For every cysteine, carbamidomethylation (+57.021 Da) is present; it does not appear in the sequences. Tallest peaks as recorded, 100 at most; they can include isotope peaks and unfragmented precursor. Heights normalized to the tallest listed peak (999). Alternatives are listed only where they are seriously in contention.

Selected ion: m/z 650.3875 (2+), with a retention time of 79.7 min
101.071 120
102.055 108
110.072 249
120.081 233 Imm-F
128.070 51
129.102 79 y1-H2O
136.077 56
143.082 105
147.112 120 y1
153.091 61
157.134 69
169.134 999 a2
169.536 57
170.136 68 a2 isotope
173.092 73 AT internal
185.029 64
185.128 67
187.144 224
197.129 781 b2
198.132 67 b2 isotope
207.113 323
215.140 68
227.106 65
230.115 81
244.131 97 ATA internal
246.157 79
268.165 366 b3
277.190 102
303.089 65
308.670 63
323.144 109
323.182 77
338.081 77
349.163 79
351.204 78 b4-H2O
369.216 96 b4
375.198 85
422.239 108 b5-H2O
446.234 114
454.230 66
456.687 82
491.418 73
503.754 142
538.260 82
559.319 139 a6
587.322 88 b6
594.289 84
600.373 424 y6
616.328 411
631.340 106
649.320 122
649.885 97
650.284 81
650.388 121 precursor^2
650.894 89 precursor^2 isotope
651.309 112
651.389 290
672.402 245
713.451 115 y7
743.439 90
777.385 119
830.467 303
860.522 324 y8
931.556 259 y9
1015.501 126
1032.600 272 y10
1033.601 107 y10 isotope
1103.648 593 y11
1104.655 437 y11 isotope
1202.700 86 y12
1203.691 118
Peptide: PVATAFLPVSAVK (prob. 99%)
PTMs: none | Elemental formula: C62H102N14O16 | Precursor mass error: +0.5 ppm | Bonds covered: 8 of 12 | Organism: Homo sapiens | Precursor neutral mass: 1298.760 Da

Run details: The sample originates from Homo sapiens. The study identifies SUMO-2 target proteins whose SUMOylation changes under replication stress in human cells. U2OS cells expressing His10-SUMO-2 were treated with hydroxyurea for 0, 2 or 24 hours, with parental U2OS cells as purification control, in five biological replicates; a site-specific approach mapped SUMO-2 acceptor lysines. Sample details: strain: U2OS; extract: His10-SUMO-2 conjugate purification (denaturing). Peptides were produced with trypsin as the protease. Fragmentation by HCD.